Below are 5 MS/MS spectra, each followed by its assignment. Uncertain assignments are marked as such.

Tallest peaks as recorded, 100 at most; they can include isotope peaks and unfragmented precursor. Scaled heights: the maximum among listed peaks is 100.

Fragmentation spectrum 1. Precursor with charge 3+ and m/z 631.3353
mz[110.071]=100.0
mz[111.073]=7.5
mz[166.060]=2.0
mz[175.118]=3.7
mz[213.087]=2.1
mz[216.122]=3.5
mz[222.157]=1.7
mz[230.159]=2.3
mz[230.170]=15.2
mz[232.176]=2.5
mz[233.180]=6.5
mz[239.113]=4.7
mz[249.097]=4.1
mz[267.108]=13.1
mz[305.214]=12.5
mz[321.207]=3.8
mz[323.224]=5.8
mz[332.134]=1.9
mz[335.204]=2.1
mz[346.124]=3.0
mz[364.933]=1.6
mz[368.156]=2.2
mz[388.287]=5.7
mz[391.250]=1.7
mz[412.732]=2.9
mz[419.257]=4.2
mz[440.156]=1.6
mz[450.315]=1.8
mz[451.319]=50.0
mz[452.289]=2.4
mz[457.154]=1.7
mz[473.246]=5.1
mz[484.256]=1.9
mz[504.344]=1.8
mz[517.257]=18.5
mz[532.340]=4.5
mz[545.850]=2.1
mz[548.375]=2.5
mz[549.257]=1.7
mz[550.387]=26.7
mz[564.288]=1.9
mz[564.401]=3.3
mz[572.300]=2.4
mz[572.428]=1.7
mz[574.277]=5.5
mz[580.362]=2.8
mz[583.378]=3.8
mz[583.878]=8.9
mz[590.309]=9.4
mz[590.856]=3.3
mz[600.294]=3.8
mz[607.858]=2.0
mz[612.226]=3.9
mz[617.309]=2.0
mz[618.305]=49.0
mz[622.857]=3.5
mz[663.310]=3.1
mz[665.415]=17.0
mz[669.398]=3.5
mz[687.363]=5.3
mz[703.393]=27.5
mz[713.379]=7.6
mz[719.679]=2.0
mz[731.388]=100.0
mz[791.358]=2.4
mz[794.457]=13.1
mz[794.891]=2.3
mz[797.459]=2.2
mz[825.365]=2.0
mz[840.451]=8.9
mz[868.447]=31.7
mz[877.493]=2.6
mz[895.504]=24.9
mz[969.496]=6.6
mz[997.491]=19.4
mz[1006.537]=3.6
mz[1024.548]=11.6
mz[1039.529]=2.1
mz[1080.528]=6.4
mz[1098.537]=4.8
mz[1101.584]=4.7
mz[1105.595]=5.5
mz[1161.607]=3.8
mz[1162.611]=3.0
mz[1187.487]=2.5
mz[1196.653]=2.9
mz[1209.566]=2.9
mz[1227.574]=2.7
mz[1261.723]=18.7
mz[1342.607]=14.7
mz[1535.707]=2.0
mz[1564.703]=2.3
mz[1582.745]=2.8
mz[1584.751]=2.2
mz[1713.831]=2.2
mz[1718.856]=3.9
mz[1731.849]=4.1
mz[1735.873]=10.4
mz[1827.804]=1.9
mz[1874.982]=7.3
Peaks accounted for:
| m/z | ion |
|---|---|
| 451.32 | y1 |
| 550.39 | y2 |
| 665.42 | y3 |
| 794.46 | y4 |
| 895.50 | y5 |
| 1024.55 | y6 |
| 1161.61 | y7 |
| 517.26 | b2 |
| 618.31 | b3 |
| 731.39 | b4 |
| 868.45 | b5 |
| 997.49 | b6 |
| 1098.54 | b7 |
| 1227.57 | b8 |
| 1342.61 | b9 |
| 877.49 | y5-18 |
| 1006.54 | y6-18 |
| 572.30 | y7-18^2+ |
| 600.29 | b3-18 |
| 713.38 | b4-18 |
| 1080.53 | b7-18 |
| 1209.57 | b8-18 |
| 590.31 | a3 |
| 703.39 | a4 |
| 840.45 | a5 |
| 969.50 | a6 |
| 239.11 | internal-HE-28 |
| 249.10 | internal-HE-18 |
| 267.11 | internal-HE |
| 346.12 | internal-TED |
| 368.16 | internal-HET |
| 110.07 | imm(H) |
| 305.21 | intact tag |
| 111.07 | imm(H) isotope |
| 1162.61 | y7 isotope |
Assignment: (tmtpro)-D(-h2o)DTLHETEDVK(tmtpro)
Probability correct: 45%
Close rivals: (tmtpro)-DD(-h2o)TLHETEDVK(tmtpro), probability 45%
From protein: Cytochrome b-c1 complex subunit 7 (Uqcrb, Q9D855); Position in protein: 35-45; Observed mass: 1890.984 Da

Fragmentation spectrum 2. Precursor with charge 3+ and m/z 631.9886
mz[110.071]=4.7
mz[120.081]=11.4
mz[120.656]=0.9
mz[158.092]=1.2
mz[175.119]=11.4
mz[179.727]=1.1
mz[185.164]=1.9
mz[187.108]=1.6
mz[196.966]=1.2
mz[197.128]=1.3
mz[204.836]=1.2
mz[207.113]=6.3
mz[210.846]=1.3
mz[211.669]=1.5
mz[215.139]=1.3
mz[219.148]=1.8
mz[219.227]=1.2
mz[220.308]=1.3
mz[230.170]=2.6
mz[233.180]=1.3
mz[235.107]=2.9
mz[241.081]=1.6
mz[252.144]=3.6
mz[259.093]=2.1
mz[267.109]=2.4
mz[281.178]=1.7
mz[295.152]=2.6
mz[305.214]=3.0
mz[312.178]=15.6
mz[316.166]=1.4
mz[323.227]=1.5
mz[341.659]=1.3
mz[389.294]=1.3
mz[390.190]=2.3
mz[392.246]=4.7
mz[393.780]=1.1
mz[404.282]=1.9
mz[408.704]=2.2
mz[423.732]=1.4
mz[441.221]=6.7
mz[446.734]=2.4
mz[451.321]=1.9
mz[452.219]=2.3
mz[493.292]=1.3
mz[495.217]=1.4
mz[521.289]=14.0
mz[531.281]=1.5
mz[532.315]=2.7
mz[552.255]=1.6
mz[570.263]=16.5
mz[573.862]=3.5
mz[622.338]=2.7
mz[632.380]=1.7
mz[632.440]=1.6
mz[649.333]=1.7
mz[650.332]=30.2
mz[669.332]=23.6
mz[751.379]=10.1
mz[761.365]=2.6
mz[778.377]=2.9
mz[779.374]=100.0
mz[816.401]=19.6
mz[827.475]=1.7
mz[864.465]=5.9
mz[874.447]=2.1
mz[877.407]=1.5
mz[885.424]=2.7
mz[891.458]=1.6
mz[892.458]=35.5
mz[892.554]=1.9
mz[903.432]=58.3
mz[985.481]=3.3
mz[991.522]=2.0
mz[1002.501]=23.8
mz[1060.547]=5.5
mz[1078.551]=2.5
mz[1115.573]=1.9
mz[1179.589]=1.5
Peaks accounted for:
| m/z | ion |
|---|---|
| 175.12 | y1 |
| 312.18 | y2 |
| 441.22 | y3 |
| 570.26 | y4 |
| 669.33 | y5 |
| 816.40 | y6 |
| 408.70 | y6^2+ |
| 903.43 | y7 |
| 452.22 | y7^2+ |
| 1002.50 | y8 |
| 392.25 | b1 |
| 521.29 | b2 |
| 650.33 | b3 |
| 779.37 | b4 |
| 892.46 | b5 |
| 991.52 | b6 |
| 1078.55 | b7 |
| 158.09 | y1-17 |
| 295.15 | y2-17 |
| 552.26 | y4-18 |
| 885.42 | y7-18 |
| 985.48 | y8-17 |
| 761.37 | b4-18 |
| 874.45 | b5-18 |
| 1060.55 | b7-18 |
| 493.29 | a2 |
| 622.34 | a3 |
| 751.38 | a4 |
| 864.47 | a5 |
| 187.11 | internal-VS |
| 207.11 | internal-SF-28 |
| 235.11 | internal-SF |
| 241.08 | internal-EE-18 |
| 259.09 | internal-EE |
| 267.11 | internal-EH |
| 495.22 | internal-VEEH |
| 110.07 | imm(H) |
| 120.08 | imm(F) |
| 305.21 | intact tag |
Assignment: (tmtpro)-SEEEIVSFVEEHR
Probability correct: 99%
Modifications: a TMTpro tag on the N-terminus; From protein: Calsequestrin-1 (Casq1, O09165); Position in protein: 248-260; Observed mass: 1892.944 Da; Order not fixed by the main ion series: none

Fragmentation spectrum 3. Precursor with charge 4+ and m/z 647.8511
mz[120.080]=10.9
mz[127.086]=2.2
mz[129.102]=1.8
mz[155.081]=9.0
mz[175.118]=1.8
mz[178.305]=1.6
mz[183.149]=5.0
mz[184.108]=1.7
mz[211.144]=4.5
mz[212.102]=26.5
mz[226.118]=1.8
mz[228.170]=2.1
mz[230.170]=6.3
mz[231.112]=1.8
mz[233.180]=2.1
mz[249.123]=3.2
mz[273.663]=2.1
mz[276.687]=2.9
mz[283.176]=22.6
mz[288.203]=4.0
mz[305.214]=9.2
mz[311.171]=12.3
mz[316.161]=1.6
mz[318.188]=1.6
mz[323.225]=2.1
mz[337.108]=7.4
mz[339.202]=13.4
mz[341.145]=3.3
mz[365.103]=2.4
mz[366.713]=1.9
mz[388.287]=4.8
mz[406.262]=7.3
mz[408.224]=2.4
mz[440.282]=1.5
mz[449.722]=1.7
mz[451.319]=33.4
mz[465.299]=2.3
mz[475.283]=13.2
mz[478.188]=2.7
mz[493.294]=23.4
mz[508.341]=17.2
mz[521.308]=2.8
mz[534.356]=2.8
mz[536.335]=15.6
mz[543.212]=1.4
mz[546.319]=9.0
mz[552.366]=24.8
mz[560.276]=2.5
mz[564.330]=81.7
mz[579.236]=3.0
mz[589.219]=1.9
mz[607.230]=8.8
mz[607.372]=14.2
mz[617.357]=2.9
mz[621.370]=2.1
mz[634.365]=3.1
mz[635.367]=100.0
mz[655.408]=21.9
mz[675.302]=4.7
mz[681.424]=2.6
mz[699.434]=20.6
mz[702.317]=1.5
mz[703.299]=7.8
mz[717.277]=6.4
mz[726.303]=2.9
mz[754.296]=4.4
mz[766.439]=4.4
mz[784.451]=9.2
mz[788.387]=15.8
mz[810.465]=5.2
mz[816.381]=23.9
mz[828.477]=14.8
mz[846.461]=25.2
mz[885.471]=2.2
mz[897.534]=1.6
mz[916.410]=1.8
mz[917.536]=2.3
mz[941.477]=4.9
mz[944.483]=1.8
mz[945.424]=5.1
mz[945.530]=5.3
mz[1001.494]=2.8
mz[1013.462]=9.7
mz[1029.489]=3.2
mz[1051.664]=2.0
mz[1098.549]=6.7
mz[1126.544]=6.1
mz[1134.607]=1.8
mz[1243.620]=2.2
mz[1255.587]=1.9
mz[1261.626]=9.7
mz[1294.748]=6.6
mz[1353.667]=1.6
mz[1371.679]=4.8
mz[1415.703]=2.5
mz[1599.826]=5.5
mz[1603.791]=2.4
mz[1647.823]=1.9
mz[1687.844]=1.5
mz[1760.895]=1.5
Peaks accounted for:
| m/z | ion |
|---|---|
| 451.32 | y1 |
| 552.37 | y2 |
| 276.69 | y2^2+ |
| 699.43 | y3 |
| 828.48 | y4 |
| 406.26 | b1 |
| 493.29 | b2 |
| 564.33 | b3 |
| 635.37 | b4 |
| 846.46 | b7 |
| 945.53 | b8 |
| 1647.82 | b14 |
| 1760.90 | b15 |
| 534.36 | y2-18 |
| 681.42 | y3-18 |
| 810.47 | y4-18 |
| 1415.70 | y9-18 |
| 475.28 | b2-18 |
| 546.32 | b3-18 |
| 617.36 | b4-18 |
| 465.30 | a2 |
| 536.34 | a3 |
| 607.37 | a4 |
| 917.54 | a8 |
| 127.09 | internal-PG-28 |
| 155.08 | internal-PG |
| 183.15 | internal-PL-28 |
| 211.14 | internal-PL |
| 212.10 | internal-PGG |
| 226.12 | internal-QP |
| 231.11 | internal-FT-18 |
| 249.12 | internal-FT |
| 311.17 | internal-PGGV |
| 339.20 | internal-PLQ |
| 365.10 | internal-PQD(al) |
| 408.22 | internal-PGGVP |
| 478.19 | internal-PQD(al)L |
| 521.31 | internal-PGGVPL |
| 607.23 | internal-PQD(al)LE |
| 703.30 | internal-PLQPQD(al) |
| 754.30 | internal-PQD(al)LEF |
| 120.08 | imm(F) |
| 305.21 | intact tag |
Assignment: (tmtpro)-TSAAPGGVPLQPQDLEFTK(tmtpro) plus an aluminium ion in place of three protons (+23.958 Da), site not determined
Probability correct: 90%
From protein: Cytochrome b-c1 complex subunit 2, mitochondrial (Uqcrc2, Q9DB77); Position in protein: 24-42; Observed mass: 2587.375 Da

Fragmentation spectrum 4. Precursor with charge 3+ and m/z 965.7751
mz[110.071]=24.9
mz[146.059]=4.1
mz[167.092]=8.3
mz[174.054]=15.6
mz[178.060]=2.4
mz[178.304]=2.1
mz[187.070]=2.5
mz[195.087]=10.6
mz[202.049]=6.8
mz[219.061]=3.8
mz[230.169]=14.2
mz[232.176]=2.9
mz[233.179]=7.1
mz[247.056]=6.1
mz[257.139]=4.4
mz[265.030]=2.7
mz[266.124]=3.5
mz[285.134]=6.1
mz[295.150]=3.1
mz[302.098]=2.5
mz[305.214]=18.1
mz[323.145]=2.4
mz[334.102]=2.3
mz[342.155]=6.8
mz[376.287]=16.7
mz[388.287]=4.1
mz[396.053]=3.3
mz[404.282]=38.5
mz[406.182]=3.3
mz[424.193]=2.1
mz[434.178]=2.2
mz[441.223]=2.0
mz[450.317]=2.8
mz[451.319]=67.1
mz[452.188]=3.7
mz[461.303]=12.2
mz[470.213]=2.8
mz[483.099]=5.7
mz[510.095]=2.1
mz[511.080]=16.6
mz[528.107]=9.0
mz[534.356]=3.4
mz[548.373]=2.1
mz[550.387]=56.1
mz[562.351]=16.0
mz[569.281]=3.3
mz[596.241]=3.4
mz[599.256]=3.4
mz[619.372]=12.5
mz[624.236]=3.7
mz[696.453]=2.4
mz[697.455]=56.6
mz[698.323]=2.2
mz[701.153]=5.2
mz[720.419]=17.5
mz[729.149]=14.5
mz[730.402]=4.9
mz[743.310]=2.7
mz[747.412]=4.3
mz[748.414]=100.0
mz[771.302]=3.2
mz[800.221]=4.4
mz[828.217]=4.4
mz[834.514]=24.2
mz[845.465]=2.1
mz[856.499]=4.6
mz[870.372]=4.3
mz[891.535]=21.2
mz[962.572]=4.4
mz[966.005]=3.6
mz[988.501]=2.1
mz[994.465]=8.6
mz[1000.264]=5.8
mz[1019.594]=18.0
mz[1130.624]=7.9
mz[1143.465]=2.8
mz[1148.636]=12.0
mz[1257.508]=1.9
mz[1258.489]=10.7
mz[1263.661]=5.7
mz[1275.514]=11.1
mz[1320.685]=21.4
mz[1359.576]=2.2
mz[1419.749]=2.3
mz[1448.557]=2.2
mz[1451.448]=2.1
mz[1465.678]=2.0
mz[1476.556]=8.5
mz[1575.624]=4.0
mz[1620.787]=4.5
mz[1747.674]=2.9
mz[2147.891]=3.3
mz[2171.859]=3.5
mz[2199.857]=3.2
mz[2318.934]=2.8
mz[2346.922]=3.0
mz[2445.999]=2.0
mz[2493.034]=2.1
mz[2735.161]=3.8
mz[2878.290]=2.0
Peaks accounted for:
| m/z | ion |
|---|---|
| 451.32 | y1 |
| 550.39 | y2 |
| 697.46 | y3 |
| 834.51 | y4 |
| 891.54 | y5 |
| 962.57 | y6 |
| 1019.59 | y7 |
| 1148.64 | y8 |
| 1263.66 | y9 |
| 1320.69 | y10 |
| 1419.75 | y11 |
| 2147.89 | y16 |
| 404.28 | b1 |
| 461.30 | b2 |
| 562.35 | b3 |
| 619.37 | b4 |
| 748.41 | b5 |
| 845.47 | b6 |
| 994.47 | b7 |
| 1143.47 | b8 |
| 1258.49 | b9 |
| 1476.56 | b10 |
| 1575.62 | b11 |
| 1747.67 | b13 |
| 1130.62 | y8-18 |
| 1620.79 | y12-17 |
| 730.40 | b5-18 |
| 376.29 | a1 |
| 534.36 | a3 |
| 720.42 | a5 |
| 1448.56 | a10 |
| 167.09 | internal-GH-28 |
| 187.07 | internal-GE |
| 195.09 | internal-GH |
| 219.06 | internal-PC[+45.9877]-28 |
| 247.06 | internal-PC[+45.9877] |
| 257.14 | internal-HF-28 |
| 265.03 | internal-C[+45.9877]D |
| 266.12 | internal-AGH |
| 285.13 | internal-HF |
| 302.10 | internal-GDE |
| 323.15 | internal-GAGH |
| 334.10 | internal-DW[+31.9898] |
| 342.16 | internal-GHF |
| 396.05 | internal-PC[+45.9877]C[+45.9877] |
| 441.22 | internal-GHFV |
| 483.10 | internal-C[+45.9877]DW[+31.9898] |
| 511.08 | internal-PC[+45.9877]C[+45.9877]D |
| 729.15 | internal-PC[+45.9877]C[+45.9877]DW[+31.9898] |
| 828.22 | internal-PC[+45.9877]C[+45.9877]DW[+31.9898]V |
| 110.07 | imm(H) |
| 305.21 | intact tag |
Assignment: [+304.2071]-VGTGEPC[+45.9877]C[+45.9877]DW[+31.9898]VGDEGAGHFVK[+304.2071]
Probability correct: 40%
Observed mass: 2894.303 Da

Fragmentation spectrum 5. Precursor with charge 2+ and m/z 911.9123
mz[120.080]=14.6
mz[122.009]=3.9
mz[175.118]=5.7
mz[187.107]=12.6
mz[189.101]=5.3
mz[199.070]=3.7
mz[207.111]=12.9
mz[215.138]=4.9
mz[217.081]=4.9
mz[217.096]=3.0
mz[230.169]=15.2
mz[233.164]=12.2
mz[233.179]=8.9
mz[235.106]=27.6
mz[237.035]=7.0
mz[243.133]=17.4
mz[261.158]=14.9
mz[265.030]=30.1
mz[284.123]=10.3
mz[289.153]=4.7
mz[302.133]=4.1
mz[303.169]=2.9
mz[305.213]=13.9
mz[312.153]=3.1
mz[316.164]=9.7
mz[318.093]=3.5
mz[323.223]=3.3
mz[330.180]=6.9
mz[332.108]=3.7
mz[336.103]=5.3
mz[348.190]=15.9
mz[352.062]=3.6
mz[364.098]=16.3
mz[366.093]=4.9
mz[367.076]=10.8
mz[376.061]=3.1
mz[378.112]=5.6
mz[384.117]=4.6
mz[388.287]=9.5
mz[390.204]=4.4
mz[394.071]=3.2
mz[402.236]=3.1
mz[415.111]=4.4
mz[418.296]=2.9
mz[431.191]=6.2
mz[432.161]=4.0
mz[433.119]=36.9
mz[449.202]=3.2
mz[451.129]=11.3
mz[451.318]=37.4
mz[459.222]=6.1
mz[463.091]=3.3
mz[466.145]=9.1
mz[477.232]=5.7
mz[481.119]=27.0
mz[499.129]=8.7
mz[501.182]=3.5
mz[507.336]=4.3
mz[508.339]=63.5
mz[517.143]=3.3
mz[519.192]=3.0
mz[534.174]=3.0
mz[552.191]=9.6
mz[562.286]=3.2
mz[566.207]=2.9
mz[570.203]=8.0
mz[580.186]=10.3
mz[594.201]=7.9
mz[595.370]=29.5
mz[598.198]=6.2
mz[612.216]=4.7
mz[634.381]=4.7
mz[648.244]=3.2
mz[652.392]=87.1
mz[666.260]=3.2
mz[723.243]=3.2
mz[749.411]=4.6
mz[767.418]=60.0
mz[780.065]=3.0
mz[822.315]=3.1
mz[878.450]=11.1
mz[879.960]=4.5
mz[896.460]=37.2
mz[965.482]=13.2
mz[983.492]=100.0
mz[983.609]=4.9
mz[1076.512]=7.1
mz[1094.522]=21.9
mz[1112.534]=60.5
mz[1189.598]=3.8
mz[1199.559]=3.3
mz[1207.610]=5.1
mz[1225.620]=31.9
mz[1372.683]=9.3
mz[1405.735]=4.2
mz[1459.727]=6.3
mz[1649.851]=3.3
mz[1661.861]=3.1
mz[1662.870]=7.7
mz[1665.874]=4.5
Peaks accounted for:
| m/z | ion |
|---|---|
| 451.32 | y1 |
| 508.34 | y2 |
| 595.37 | y3 |
| 652.39 | y4 |
| 767.42 | y5 |
| 896.46 | y6 |
| 983.49 | y7 |
| 1112.53 | y8 |
| 1225.62 | y9 |
| 1372.68 | y10 |
| 1459.73 | y11 |
| 265.03 | b2 |
| 364.10 | b3 |
| 451.13 | b4 |
| 598.20 | b5 |
| 634.38 | y4-18 |
| 749.41 | y5-18 |
| 878.45 | y6-18 |
| 965.48 | y7-18 |
| 1094.52 | y8-18 |
| 1207.61 | y9-18 |
| 433.12 | b4-18 |
| 580.19 | b5-18 |
| 822.32 | b7-18 |
| 122.01 | a1 |
| 237.04 | a2 |
| 336.10 | a3 |
| 570.20 | a5 |
| 187.11 | internal-VS |
| 199.07 | internal-ES-18 |
| 207.11 | internal-SF-28 |
| 215.14 | internal-LE-28 |
| 217.08 | internal-ES |
| 217.10 | internal-SF-18 |
| 233.16 | internal-FL-28 |
| 235.11 | internal-SF |
| 243.13 | internal-LE |
| 261.16 | internal-FL |
| 284.12 | internal-DVS-18 |
| 302.13 | internal-DVS |
| 330.18 | internal-SFL-18 |
| 332.11 | internal-SED |
| 348.19 | internal-SFL |
| 449.20 | internal-DVSF |
| 477.23 | internal-SFLE |
| 120.08 | imm(F) |
| 305.21 | intact tag |
Assignment: C[+45.9877]DVSFLESEDGSGK[+304.2071]
Probability correct: 90%
From protein: Hexokinase-2 (Hk2, O08528); Position in protein: 886-899; Observed mass: 1821.810 Da

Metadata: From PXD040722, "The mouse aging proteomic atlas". Sampled organism(s): Mus musculus. Proteomic atlas of aging across eight mouse tissues (aorta, brain, heart, kidney, liver, lung, gastrocnemius muscle, abdominal skin) from male mice aged 6, 15, 24 and 30 months, with 4 biological replicates per age. Whole-tissue lysates and, for five tissues, a low-soluble protein-enriched fraction were analysed with TMT16plex labelling, so each multiplexed run combines all ages. Digestion enzyme: trypsin. The measurements were made on Orbitrap Fusion Lumos.